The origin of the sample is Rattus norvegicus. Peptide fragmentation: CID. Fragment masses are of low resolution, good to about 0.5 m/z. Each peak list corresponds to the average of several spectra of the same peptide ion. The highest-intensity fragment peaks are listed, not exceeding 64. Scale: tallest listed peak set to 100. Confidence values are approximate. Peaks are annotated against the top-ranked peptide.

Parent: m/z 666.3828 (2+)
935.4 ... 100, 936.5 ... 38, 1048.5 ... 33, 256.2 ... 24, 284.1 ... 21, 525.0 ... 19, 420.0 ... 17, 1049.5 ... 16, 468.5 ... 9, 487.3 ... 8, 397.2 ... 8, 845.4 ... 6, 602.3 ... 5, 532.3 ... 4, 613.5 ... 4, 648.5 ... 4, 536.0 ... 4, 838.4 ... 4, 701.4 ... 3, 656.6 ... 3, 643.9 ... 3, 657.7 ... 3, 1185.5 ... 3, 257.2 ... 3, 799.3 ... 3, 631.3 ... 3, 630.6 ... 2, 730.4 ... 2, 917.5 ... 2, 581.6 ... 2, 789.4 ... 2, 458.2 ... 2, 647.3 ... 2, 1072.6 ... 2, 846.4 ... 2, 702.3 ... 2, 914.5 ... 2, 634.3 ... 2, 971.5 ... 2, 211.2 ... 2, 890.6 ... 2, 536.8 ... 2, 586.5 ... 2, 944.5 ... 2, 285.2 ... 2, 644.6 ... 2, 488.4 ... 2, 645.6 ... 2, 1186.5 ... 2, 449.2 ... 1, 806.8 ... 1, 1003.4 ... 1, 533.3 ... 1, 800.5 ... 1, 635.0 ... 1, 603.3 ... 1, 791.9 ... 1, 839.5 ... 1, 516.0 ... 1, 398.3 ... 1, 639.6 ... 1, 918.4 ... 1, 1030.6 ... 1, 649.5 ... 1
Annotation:
y8: 935.4
y8 13C: 936.5
y9: 1048.5
a2: 256.2
b2: 284.1
y9^2+: 525.0
y9 13C: 1049.5
y8^2+: 468.5
y4: 487.3
b3: 397.2
b7: 845.4
y5: 602.3
y6: 701.4
b10: 1185.5
b5: 631.3
b6: 730.4
y8-H2O: 917.5
b7 13C: 846.4
y4 13C: 488.4
b10 13C: 1186.5
b3 13C: 398.3
ID: WPLHPVDRIAK (confidence 50%); else WPLPHVDRIAK (confidence 45%)